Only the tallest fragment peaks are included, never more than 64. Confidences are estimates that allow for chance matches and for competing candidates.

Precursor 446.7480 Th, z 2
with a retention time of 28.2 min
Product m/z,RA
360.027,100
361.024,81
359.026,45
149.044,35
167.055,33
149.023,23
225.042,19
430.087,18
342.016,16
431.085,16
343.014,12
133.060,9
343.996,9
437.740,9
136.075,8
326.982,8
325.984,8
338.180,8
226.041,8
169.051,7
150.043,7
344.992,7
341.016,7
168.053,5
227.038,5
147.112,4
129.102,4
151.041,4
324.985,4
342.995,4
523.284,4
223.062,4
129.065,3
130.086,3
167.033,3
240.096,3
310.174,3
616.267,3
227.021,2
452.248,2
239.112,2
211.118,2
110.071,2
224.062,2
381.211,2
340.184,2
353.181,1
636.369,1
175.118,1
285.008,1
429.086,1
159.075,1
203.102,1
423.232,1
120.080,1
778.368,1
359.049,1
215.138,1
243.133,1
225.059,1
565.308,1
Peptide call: QQIAAAYK, probability 90%
PTMs: none | Molecular formula: C40H65N11O12 | Cleavages seen: 6 of 7 | Protein: Annexin (Bma-nex-2, A0A4E9FUF6) | Residues: 285-292 | Protein's organism: Brugia malayi | Order not shown by the fragments: none
Matched peaks: 129.10 y1-H2O, 130.09 y1-NH3, 136.08 imm. Y, 147.11 y1, 239.11 b2-H2O, 240.10 b2-NH3, 310.17 y2, 353.18 b3-NH3, 381.21 y3, 423.23 b4-H2O, 437.74 parent-H2O(2+), 452.25 y4, 523.28 y5, 565.31 b6-H2O, 636.37 y6

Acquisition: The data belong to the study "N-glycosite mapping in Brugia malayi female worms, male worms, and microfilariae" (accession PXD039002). Derived from Brugia malayi. Recorded for this sample: material: whole worms; time: adult female; treatment: PNGase F deglycosylation in 18O water; extract: total tryptic peptides (no enrichment). The peptides result from digestion with trypsin. Mass spectrometer: Q Exactive. Fragmentation method: HCD.